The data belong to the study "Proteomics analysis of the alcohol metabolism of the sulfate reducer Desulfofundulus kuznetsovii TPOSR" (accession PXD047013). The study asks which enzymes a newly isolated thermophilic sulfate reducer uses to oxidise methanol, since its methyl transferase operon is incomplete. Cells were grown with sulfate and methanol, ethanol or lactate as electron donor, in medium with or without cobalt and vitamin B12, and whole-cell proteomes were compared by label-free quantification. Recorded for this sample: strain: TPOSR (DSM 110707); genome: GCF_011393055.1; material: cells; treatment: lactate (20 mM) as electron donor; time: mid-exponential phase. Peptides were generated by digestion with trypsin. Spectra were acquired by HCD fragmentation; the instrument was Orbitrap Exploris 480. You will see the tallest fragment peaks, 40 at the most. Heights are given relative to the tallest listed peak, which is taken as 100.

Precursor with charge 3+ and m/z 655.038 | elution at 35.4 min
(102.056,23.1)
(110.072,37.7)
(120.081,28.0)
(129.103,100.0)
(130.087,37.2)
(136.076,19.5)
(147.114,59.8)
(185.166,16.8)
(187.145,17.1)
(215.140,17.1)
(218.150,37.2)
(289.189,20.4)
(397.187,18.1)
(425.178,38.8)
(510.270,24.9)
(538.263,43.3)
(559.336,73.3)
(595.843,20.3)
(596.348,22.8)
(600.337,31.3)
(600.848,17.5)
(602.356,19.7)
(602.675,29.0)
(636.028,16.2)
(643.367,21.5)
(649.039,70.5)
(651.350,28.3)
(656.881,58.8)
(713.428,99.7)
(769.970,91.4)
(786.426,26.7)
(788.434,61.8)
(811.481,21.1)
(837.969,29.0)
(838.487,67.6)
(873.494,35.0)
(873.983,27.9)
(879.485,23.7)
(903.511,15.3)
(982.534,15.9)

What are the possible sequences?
{"GTEHLLLGLIREGEGVAAK": "near certain, 99%"}

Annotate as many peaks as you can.
mz,ion
102.06,imm E
110.07,imm H
129.10,y1-18
130.09,y1-17
147.11,y1
218.15,y2
289.19,y3
397.19,a4
425.18,b4
510.27,a5
538.26,b5
559.34,y16(3+)
600.34,y12(2+)
602.36,b11(2+)
636.03,y18(3+)
649.04,parent-18(3+)
651.35,b6
656.88,y13(2+)
713.43,y14(2+)
769.97,y15(2+)
788.43,b15(2+)
837.97,b16(2+)
838.49,y16(2+)
873.49,b17(2+)